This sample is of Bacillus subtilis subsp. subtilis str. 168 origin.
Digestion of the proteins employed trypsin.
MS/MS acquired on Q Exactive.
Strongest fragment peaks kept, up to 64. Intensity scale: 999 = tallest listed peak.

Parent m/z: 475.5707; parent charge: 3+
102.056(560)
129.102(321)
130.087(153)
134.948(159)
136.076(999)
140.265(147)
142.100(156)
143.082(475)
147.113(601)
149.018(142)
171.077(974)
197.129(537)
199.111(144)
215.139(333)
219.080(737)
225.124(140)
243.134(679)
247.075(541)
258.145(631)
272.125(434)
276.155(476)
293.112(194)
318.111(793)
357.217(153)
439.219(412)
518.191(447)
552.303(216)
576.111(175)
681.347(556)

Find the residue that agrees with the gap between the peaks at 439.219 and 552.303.
Subtraction gives 113.084, which matches the residue mass of leucine or isoleucine (L/I) (113.084).

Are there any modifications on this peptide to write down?
Negative.

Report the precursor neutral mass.
1423.690 Da, from (m/z − 1.00728) × 3.

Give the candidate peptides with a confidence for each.
DMAAEIIELYEK, probability 99%

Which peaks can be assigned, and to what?
136.076 imm. Y | 318.111 b3 | 219.080 a2 | 243.134 internal EI | 258.145 y2-H2O | 147.113 y1 | 102.056 imm. E | 681.347 y5 | 247.075 b2 | 276.155 y2 | 143.082 internal AA | 518.191 b5 | 272.125 internal AAE | 439.219 y3 | 215.139 internal EI-CO | 129.102 y1-H2O | 552.303 y4 | 293.112 internal YE | 130.087 y1-NH3 | 225.124 internal EI-H2O

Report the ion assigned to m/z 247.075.
What appears at m/z 247.075 is b2, namely the first 2 residues (DM), charge 1+.

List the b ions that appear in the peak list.
b2, b3 and b5.

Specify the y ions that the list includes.
y1, y2, y3, y4 and y5.

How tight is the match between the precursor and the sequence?
We calculate m/z 475.5708, so the error is -0.1 ppm.